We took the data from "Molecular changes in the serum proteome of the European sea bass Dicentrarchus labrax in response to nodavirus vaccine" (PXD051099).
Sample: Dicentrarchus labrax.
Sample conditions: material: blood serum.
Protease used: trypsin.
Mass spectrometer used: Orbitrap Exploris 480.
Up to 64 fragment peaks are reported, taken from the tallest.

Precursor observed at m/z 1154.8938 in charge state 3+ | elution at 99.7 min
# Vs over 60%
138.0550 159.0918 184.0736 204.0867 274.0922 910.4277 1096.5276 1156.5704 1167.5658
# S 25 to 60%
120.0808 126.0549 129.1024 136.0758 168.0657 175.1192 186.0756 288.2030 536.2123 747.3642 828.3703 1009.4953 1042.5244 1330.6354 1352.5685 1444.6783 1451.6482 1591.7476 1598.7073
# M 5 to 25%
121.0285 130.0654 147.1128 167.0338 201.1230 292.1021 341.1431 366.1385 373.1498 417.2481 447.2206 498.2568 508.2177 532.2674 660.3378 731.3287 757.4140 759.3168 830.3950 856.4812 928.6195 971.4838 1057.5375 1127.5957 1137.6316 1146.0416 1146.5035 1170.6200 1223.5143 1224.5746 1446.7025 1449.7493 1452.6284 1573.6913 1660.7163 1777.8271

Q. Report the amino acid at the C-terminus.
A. Arginine [R].

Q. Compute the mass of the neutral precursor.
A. Take the m/z, subtract 1.00728, multiply what remains by 3, and you get 3461.660 Da.

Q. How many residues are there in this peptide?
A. Peptide length = 30 residues.

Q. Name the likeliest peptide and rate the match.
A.
  LDSLSLQVSNLATDVEWFNYASVYSQDELR (prob. 0.99)

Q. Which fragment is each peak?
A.
* 120.0808 = imm F
* 136.0758 = imm Y
* 159.0918 = imm W
* 175.1192 = y1
* 201.1230 = a2
* 288.2030 = y2
* 417.2481 = y3
* 498.2568 = b5-H2O
* 532.2674 = y4
* 660.3378 = y5
* 747.3642 = y6
* 757.4140 = b7
* 856.4812 = b8
* 910.4277 = y7
* 1009.4953 = y8
* 1057.5375 = b10
* 1096.5276 = y9
* 1167.5658 = y10
* 1170.6200 = b11
* 1330.6354 = y11
* 1444.6783 = y12
* 1591.7476 = y13
* 1777.8271 = y14

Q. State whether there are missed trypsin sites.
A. No.

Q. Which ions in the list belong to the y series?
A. y1, y2, y3, y4, y5, y6, y7, y8, y9, y10, y11, y12, y13 and y14.